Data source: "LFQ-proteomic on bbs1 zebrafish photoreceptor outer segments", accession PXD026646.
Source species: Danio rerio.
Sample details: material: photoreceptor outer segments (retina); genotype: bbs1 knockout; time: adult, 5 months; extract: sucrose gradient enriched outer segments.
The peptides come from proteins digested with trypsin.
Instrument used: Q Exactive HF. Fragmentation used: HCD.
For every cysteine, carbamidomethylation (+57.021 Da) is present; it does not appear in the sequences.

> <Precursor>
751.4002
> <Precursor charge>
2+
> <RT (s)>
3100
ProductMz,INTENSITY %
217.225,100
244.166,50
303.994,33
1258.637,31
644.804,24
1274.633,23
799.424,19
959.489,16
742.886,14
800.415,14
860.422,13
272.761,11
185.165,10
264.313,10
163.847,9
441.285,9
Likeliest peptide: KVESVVLEMQDPK (prob. 90%)
Molecular formula: C65H112N16O22S
Monoisotopic mass: 1500.7858 Da
Backbone bonds with an ion: 4 of 12
Protein match: Regulator of G-protein signaling 9 (rgs9b, A0A8M9PWJ6)
Organism: Danio rerio
Order taken from the database: K1-V2, E3-V5, L7-D11, P12-K13
Fragment ions: y2 = 244.17, parent-17(2+) = 742.89, y7 = 860.42, y8 = 959.49, b11 = 1258.64, y11 = 1274.63